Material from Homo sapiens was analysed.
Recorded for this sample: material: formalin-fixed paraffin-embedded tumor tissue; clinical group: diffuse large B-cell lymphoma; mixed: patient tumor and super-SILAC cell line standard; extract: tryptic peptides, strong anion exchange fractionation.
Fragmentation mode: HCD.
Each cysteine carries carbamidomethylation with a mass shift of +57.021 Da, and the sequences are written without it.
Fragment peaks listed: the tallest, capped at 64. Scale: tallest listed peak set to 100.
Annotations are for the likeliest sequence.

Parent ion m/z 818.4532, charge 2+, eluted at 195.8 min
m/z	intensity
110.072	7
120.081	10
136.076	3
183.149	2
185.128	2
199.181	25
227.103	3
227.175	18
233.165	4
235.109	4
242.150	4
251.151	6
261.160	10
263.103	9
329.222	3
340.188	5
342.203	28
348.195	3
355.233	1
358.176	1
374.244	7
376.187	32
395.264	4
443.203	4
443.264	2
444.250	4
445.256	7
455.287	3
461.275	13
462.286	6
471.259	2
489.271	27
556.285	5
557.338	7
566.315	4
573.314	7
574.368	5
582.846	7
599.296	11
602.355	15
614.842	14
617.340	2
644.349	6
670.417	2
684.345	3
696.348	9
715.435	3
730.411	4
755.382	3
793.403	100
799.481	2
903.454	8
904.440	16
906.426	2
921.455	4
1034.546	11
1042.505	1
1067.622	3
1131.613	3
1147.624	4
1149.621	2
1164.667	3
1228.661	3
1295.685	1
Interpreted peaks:
mz,ion
599.30,y5
696.35,y6 +P
793.40,y7 +P
921.46,y8 +Q
1034.55,y9 +L
1147.62,y10 +L
227.18,b2 +LL
342.20,b3 +D
489.27,b4 +F
602.36,b5 +L
715.44,b6 +L
904.44,y8-17
471.26,b4-18
199.18,a2
461.28,a4
233.17,int FL-28
235.11,int DF-28
242.15,int LQ
251.15,int HL
261.16,int FL
263.10,int DF
355.23,int LLQ
374.24,int FLL
376.19,int LDF
445.26,int PPHL
573.31,int PPHLQ
644.35,int PPHLQA
110.07,immonium H
120.08,immonium F
ID: LLDFLLQPPHLQAM (99%)
Mods: none
Formula: C77H122N18O19S
Monoisotopic mass: 1634.8854 Da
Backbone bonds with an ion: 8 of 13
Species: Homo sapiens
Observed mass: 1634.892 Da
Order not shown by the fragments: H10-M14